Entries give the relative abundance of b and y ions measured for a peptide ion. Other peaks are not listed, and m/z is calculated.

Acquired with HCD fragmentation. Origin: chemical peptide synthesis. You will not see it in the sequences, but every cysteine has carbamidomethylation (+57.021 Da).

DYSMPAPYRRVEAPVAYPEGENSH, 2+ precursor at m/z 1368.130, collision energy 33
1) '156.077','371' [y1]
2) '243.109','143' [y2]
3) '279.098','57' [b2]
4) '357.152','171' [y3]
5) '366.130','143' [b3]
6) '486.194','57' [y4]
7) '543.216','286' [y5]
8) '672.258','29' [y6]
9) '769.311','1000' [y7]
10) '932.374','200' [y8]
11) '1003.412','86' [y9]
12) '1081.477','57' [b9]
13) '1097.025','200' [b19²⁺]
14) '1120.048','57' [y20²⁺]
15) '1199.533','171' [y11]
16) '1270.570','143' [y12]
17) '1290.595','29' [b23²⁺]
18) '1310.616','57' [y23²⁺]

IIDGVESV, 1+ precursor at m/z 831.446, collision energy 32
1) '118.086','250' [y1]
2) '205.118','180' [y2]
3) '227.175','630' [b2]
4) '334.161','190' [y3]
5) '342.202','420' [b3]
6) '399.224','1000' [b4]
7) '498.292','380' [b5]
8) '627.335','160' [b6]

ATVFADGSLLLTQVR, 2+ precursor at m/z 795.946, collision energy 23
1) '173.092','170' [b2]
2) '175.119','320' [y1]
3) '272.160','260' [b3]
4) '274.187','360' [y2]
5) '402.246','340' [y3]
6) '419.229','250' [b4]
7) '490.266','280' [b5]
8) '503.294','910' [y4]
9) '586.835','100' [y11²⁺]
10) '605.293','210' [b6]
11) '616.378','930' [y5]
12) '660.370','570' [y12²⁺]
13) '662.314','100' [b7]
14) '709.904','220' [y13²⁺]
15) '729.462','800' [y6]
16) '749.346','150' [b8]
17) '842.546','450' [y7]
18) '862.430','140' [b9]
19) '929.578','330' [y8]
20) '975.515','240' [b10]
21) '986.599','720' [y9]
22) '1088.599','130' [b11]
23) '1101.626','1000' [y10]
24) '1172.663','710' [y11]
25) '1319.732','670' [y12]

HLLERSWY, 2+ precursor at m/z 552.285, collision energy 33
1) '182.081','80' [y1]
2) '251.150','470' [b2]
3) '325.193','10' [b5²⁺]
4) '364.234','20' [b3]
5) '368.160','20' [y2]
6) '368.709','30' [b6²⁺]
7) '461.748','60' [b7²⁺]
8) '611.294','60' [y4]
9) '736.410','10' [b6]
10) '740.336','130' [y5]
11) '853.420','1000' [y6]
12) '922.489','20' [b7]
13) '966.504','620' [y7]

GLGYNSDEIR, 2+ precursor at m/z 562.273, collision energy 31
1) '171.113','230' [b2]
2) '175.119','100' [y1]
3) '228.134','190' [b3]
4) '288.203','150' [y2]
5) '367.177','20' [y6²⁺]
6) '391.198','10' [b4]
7) '417.246','120' [y3]
8) '448.709','10' [y7²⁺]
9) '532.273','130' [y4]
10) '533.762','10' [y9²⁺]
11) '619.305','420' [y5]
12) '733.348','870' [y6]
13) '896.411','210' [y7]
14) '953.432','1000' [y8]

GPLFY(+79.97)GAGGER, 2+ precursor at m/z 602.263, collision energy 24
1) '155.081','450' [b2]
2) '175.119','60' [y1]
3) '268.166','450' [b3]
4) '304.162','10' [y2]
5) '361.183','60' [y3]
6) '415.234','160' [b4]
7) '418.204','190' [y4]
8) '468.684','290' [y8²⁺]
9) '489.242','60' [y5]
10) '525.226','430' [y9²⁺]
11) '546.263','510' [y6]
12) '573.753','270' [y10²⁺]
13) '658.264','210' [b5]
14) '715.285','30' [b6]
15) '786.322','70' [b7]
16) '789.293','750' [y7]
17) '843.344','20' [b8]
18) '936.361','1000' [y8]
19) '1029.408','30' [b10]
20) '1049.445','290' [y9]

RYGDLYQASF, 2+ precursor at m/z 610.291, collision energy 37
1) '166.086','680' [y1]
2) '253.118','400' [y2]
3) '320.172','10' [b2]
4) '324.155','10' [y3]
5) '377.193','10' [b3]
6) '384.687','20' [b6²⁺]
7) '484.235','20' [b8²⁺]
8) '492.220','750' [b4]
9) '605.304','1000' [b5]
10) '768.367','670' [b6]
11) '896.426','450' [b7]
12) '967.463','140' [b8]
13) '1054.495','40' [b9]

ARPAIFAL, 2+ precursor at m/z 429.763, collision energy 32
1) '132.102','590' [y1]
2) '203.139','520' [y2]
3) '228.146','120' [b2]
4) '328.698','40' [b6²⁺]
5) '350.207','30' [y3]
6) '364.216','20' [b7²⁺]
7) '396.235','160' [b4]
8) '509.319','900' [b5]
9) '656.388','1000' [b6]
10) '727.425','460' [b7]

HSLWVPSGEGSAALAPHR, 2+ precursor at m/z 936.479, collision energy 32
1) '175.119','40' [y1]
2) '225.098','290' [b2]
3) '338.182','150' [b3]
4) '409.231','70' [y3]
5) '480.268','80' [y4]
6) '524.262','200' [b4]
7) '593.352','20' [y5]
8) '623.330','240' [b5]
9) '625.318','30' [y13²⁺]
10) '664.389','10' [y6]
11) '735.426','10' [y7]
12) '879.480','60' [y9]
13) '1065.544','20' [y11]
14) '1152.576','40' [y12]
15) '1249.628','1000' [y13]
16) '1348.697','160' [y14]
17) '1534.776','110' [y15]
18) '1647.860','70' [y16]
19) '1734.892','20' [y17]